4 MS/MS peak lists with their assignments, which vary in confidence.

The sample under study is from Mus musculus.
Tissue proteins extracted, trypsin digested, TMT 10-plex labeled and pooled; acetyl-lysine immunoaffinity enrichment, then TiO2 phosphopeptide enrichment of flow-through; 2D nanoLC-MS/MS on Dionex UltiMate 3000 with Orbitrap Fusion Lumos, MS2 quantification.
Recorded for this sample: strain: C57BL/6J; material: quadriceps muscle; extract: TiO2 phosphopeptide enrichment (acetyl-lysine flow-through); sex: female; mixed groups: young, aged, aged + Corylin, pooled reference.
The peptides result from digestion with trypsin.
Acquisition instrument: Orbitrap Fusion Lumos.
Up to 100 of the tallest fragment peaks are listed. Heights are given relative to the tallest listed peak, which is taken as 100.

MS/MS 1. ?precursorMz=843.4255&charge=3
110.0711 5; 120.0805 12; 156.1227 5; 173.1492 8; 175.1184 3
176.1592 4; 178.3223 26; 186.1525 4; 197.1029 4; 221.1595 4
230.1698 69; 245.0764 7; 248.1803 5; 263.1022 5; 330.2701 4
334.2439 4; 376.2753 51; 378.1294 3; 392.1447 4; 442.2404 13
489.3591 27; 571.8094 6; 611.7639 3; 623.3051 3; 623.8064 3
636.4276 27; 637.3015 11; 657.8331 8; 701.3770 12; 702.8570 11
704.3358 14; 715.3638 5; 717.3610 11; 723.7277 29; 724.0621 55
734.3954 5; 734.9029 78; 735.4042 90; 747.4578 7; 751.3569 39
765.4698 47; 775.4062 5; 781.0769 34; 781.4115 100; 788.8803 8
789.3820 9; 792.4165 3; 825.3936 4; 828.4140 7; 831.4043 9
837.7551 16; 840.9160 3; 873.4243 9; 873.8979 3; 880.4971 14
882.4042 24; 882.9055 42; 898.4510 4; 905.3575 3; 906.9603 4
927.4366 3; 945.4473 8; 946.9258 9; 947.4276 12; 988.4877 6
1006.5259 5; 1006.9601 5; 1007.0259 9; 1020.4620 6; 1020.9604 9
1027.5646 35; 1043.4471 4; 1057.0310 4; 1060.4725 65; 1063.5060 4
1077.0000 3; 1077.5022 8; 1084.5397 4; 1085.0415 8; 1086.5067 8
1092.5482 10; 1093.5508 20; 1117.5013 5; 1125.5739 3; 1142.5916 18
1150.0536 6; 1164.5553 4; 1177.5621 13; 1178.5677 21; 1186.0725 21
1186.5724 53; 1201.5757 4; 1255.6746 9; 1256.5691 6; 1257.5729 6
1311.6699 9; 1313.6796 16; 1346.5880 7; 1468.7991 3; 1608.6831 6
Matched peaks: 376.2753 y1, 489.3591 y2, 636.4276 y3, 765.4698 y4, 880.4971 y5, 1027.5646 y6, 1142.5916 y7, 1255.6746 y8, 1468.7991 y10, 734.9029 y10^2, 792.4165 y11^2, 1006.5259 y14^2, 1092.5482 y16^2, 717.3610 b4, 831.4043 b5, 945.4473 b6, 1060.4725 b7, 1117.5013 b8, 637.3015 b9^2, 751.3569 b11^2, 882.4042 b13^2, 946.9258 b14^2, 1020.4620 b15^2, 1077.0000 b16^2, 747.4578 y4-18, 1125.5739 y7-17, 927.4366 b6-18, 1043.4471 b7-17, 1256.5691 b9-17, 873.8979 b13-17^2, 837.7551 p-17^3, 378.1294 DFD internal, 392.1447 FDE internal, 442.2404 DGRI internal, 120.0805 immonium F, 230.1698 whole tag, 735.4042 y10^2 iso1, 882.9055 b13^2 iso1, 947.4276 b14^2 iso1, 1007.0259 y14^2 iso1, 1020.9604 b15^2 iso1, 1257.5729 b9-17 iso1
Top hit: [TMT6plex]-DGDK[Lactyl]NNDGRIDFDEFLK[TMT6plex]
Assignment confidence: 75%
Alternatives: none

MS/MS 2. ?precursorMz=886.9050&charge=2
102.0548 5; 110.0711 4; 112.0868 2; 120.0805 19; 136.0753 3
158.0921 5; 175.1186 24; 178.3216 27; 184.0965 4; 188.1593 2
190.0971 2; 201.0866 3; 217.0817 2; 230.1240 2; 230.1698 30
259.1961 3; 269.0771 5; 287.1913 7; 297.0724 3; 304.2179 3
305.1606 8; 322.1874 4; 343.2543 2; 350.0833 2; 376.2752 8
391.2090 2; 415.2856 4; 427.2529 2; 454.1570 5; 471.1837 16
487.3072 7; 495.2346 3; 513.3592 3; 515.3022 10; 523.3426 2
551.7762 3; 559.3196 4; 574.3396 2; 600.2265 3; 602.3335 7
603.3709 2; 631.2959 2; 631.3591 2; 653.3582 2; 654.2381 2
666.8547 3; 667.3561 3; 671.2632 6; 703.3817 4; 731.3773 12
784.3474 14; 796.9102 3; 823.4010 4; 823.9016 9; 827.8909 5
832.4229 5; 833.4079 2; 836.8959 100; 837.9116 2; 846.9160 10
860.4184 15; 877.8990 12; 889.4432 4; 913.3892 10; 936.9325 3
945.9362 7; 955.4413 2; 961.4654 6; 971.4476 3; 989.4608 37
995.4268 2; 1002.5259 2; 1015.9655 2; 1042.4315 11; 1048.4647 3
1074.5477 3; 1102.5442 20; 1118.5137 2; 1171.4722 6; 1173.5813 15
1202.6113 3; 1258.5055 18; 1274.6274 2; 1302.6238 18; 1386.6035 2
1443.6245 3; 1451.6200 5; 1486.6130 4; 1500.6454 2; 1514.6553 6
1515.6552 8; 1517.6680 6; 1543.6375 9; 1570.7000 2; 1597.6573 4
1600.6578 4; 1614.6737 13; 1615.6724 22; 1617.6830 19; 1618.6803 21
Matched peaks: 175.1186 y1, 322.1874 y2, 471.1837 y3, 600.2265 y4, 671.2632 y5, 784.3474 y6, 913.3892 y7, 1042.4315 y8, 1171.4722 y9, 1258.5055 y10, 1486.6130 y11, 287.1913 b1, 515.3022 b2, 602.3335 b3, 731.3773 b4, 860.4184 b5, 989.4608 b6, 495.2346 b6^2, 1102.5442 b7, 551.7762 b7^2, 1173.5813 b8, 1302.6238 b9, 1451.6200 b10, 158.0921 y1-17, 305.1606 y2-17, 454.1570 y3-17, 654.2381 y5-17, 971.4476 b6-18, 259.1961 a1, 487.3072 a2, 574.3396 a3, 703.3817 a4, 832.4229 a5, 961.4654 a6, 1074.5477 a7, 1274.6274 a9, 877.8990 p-18^2, 201.0866 AE internal, 217.0817 SE internal, 269.0771 C[Methylthio]F-28 internal, 297.0724 C[Methylthio]F internal, 350.0833 AEC[Methylthio] internal, 102.0548 immonium E, 112.0868 immonium R-17, 120.0805 immonium F, 230.1698 whole tag
Top hit: [TMT6plex]-GK[Succinyl]SEEELAEC[Methylthio]FR
Assignment confidence: 90%
Alternatives: none

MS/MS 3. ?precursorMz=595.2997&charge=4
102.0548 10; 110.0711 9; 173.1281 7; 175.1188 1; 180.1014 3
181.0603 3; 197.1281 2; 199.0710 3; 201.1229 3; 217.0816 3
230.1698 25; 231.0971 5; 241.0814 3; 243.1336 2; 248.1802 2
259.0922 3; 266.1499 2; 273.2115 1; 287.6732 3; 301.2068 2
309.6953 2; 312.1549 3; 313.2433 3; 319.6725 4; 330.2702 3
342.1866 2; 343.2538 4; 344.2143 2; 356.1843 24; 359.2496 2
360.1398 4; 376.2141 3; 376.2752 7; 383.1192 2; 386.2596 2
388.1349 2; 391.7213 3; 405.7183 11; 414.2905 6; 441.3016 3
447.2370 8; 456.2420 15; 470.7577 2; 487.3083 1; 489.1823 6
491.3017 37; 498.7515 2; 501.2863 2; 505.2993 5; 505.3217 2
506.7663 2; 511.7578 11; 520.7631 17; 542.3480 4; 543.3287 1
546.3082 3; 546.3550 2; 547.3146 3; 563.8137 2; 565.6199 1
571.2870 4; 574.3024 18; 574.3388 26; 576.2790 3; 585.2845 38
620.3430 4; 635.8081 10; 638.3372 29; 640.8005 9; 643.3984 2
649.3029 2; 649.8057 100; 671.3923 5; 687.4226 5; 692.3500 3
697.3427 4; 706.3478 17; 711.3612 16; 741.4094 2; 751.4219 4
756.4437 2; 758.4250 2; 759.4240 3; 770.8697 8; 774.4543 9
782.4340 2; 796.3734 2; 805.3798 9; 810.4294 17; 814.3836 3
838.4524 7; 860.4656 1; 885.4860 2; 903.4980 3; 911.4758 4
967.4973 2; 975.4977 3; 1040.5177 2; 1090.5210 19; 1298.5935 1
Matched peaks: 491.3017 y2, 638.3372 y3, 319.6725 y3^2, 751.4219 y4, 376.2141 y4^2, 838.4524 y5, 967.4973 y6, 301.2068 b1, 574.3024 b4, 711.3612 b5, 356.1843 b5^2, 810.4294 b6, 405.7183 b6^2, 911.4758 b7, 456.2420 b7^2, 1040.5177 b8, 520.7631 b8^2, 585.2845 b9^2, 1298.5935 b10, 649.8057 b10^2, 706.3478 b11^2, 770.8697 b12^2, 814.3836 b13^2, 574.3388 y3-64, 287.6732 y3-64^2, 687.4226 y4-64, 344.2143 y4-64^2, 774.4543 y5-64, 903.4980 y6-64, 447.2370 b7-18^2, 511.7578 b8-18^2, 576.2790 b9-18^2, 640.8005 b10-18^2, 697.3427 b11-18^2, 805.3798 b13-18^2, 273.2115 a1, 546.3082 a4, 782.4340 a6, 173.1281 VT-28 internal, 199.0710 ES-18 internal, 201.1229 VT internal, 217.0816 ES internal, 231.0971 TE internal, 241.0814 EE-18 internal, 243.1336 EI internal, 259.0922 EE internal, 360.1398 TEE internal, 388.1349 EEE internal, 489.1823 TEEE internal, 505.2993 M[Oxidation]K[TMT6plex] internal, 102.0548 immonium E, 110.0711 immonium H, 230.1698 whole tag
Top hit: [TMT6plex]-ASGEHVTEEEIESLM[Oxidation]K[TMT6plex]D
Assignment confidence: 99%
Alternatives: none

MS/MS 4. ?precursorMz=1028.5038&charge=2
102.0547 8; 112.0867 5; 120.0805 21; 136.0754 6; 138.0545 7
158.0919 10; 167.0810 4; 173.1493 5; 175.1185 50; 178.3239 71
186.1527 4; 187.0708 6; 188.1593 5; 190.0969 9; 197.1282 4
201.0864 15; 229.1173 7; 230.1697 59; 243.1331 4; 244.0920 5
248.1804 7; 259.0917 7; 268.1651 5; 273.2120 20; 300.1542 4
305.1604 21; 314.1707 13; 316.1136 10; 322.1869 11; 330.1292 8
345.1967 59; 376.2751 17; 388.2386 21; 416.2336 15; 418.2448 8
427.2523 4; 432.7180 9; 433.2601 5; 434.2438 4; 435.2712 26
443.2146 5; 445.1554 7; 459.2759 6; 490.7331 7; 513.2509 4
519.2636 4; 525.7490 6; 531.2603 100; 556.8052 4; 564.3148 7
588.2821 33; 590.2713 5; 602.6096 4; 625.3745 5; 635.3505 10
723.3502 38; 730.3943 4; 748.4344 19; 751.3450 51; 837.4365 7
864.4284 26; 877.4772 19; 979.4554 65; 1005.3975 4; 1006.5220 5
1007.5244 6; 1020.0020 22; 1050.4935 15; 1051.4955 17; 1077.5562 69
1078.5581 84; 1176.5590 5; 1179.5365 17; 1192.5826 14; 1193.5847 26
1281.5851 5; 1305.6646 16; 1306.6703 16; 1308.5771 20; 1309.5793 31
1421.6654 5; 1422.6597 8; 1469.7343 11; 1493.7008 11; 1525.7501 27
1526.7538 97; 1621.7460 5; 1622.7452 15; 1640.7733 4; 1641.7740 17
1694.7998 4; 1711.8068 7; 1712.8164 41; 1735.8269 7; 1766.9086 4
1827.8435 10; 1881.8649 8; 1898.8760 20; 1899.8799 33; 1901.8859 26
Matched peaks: 175.1185 y1, 322.1869 y2, 435.2712 y3, 564.3148 y4, 635.3505 y5, 748.4344 y6, 877.4772 y7, 1006.5220 y8, 1077.5562 y9, 1192.5826 y10, 1305.6646 y11, 1525.7501 y13, 1640.7733 y14, 1711.8068 y15, 345.1967 b1, 416.2336 b2, 531.2603 b3, 588.2821 b4, 751.3450 b5, 864.4284 b6, 979.4554 b7, 1050.4935 b8, 1179.5365 b9, 1308.5771 b10, 1421.6654 b11, 1621.7460 b13, 158.0919 y1-17, 305.1604 y2-17, 418.2448 y3-17, 1694.7998 y15-17, 513.2509 b3-18, 388.2386 a2, 723.3502 a5, 1020.0020 p-17^2, 187.0708 AD internal, 201.0864 AE internal, 229.1173 ID internal, 243.1331 EL internal, 244.0920 ADG internal, 259.0917 EE internal, 300.1542 IDA internal, 314.1707 ELA internal, 316.1136 DAE internal, 330.1292 AEE internal, 427.2523 LAEI internal, 443.2146 AEEL internal, 445.1554 DAEE internal, 102.0547 immonium E, 112.0867 immonium R-17, 120.0805 immonium F, 136.0754 immonium Y, 230.1697 whole tag, 1007.5244 y8 iso1, 1051.4955 b8 iso1, 1078.5581 y9 iso1, 1306.6703 y11 iso1, 1309.5793 b10 iso1, 1422.6597 b11 iso1
Top hit: [TMT6plex]-N[Deamidated]ADGYIDAEELAEIFR
Assignment confidence: 99%
Alternatives: none